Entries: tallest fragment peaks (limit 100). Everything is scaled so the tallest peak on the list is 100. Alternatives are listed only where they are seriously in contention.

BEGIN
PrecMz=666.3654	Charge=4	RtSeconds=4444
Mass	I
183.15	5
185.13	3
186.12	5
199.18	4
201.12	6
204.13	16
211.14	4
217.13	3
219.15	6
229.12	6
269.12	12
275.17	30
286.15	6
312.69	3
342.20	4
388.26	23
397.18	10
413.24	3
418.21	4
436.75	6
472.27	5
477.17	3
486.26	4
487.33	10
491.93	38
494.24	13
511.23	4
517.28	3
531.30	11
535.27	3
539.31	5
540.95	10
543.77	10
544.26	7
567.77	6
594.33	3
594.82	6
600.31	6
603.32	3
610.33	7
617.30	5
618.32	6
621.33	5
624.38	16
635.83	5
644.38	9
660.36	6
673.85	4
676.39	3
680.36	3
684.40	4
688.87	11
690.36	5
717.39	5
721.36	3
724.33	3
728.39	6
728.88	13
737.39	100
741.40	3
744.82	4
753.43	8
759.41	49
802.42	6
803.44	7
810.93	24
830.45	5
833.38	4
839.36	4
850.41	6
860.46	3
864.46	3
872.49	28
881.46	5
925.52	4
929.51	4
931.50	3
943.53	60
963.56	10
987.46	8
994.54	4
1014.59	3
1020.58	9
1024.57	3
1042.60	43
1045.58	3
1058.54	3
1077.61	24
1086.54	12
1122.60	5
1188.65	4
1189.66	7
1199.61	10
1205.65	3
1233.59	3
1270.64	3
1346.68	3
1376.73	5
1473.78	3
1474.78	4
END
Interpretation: KMSALLDLAVFPGNQGGPLEHVIAGK (0.99)
Modified residues: none
Theoretical neutral mass: 2661.4312 Da
Share of listed intensity explained: 74%
Backbone bonds with an ion: 19 of 25
From protein: Serine hydroxymethyltransferase (glyA, A0ABY0U9V5)
Fragment annotation: int(PL-CO) at 183.15, int(AL) at 185.13, y2-H2O at 186.12, int(LD-CO) at 201.12, y2 at 204.13, int(PL) at 211.14, int(LD) at 229.12, int(PGN) at 269.12, y3 at 275.17, y6^2 at 312.69, int(LLD) at 342.20, y4 at 388.26, int(PGNQ) at 397.18, int(ALLD) at 413.24, b4 at 418.21, b8^2 at 436.75, b9^2 at 472.27, y5 at 487.33, y15^3 at 491.93, int(PGNQGG) at 511.23, b5 at 531.30, y11^2 at 539.31, y16^3 at 540.95, y12-H2O^2 at 594.33, y12-NH3^2 at 594.82, y6 at 624.38, b6 at 644.38, y13^2 at 660.36, y14-NH3^2 at 680.36, y14^2 at 688.87, y15-H2O^2 at 728.39, y15-NH3^2 at 728.88, y15^2 at 737.39, b7-H2O at 741.40, y7 at 753.43, b7 at 759.41, y16-NH3^2 at 802.42, y16^2 at 810.93, y17^2 at 860.46, b8 at 872.49, b9-H2O at 925.52, b9 at 943.53, y9 at 963.56, y10 at 1020.58, b10 at 1042.60, y11 at 1077.61, b11 at 1189.66, y14 at 1376.73, y15 at 1473.78, y15 M+1 at 1474.78

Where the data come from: Sample source (organism): Maribacter sp. MAR_2009_72. Sample details: strain: MAR_2009_72 (DSM 29384); material: cells; medium: HaHa_100V with 0.3 g/L casamino acids; treatment: galactose; dose: 2 g/L; time: harvest at OD600 0.25. Proteolytic enzyme: trypsin. Note that the data were acquired on Q Exactive HF with HCD fragmentation.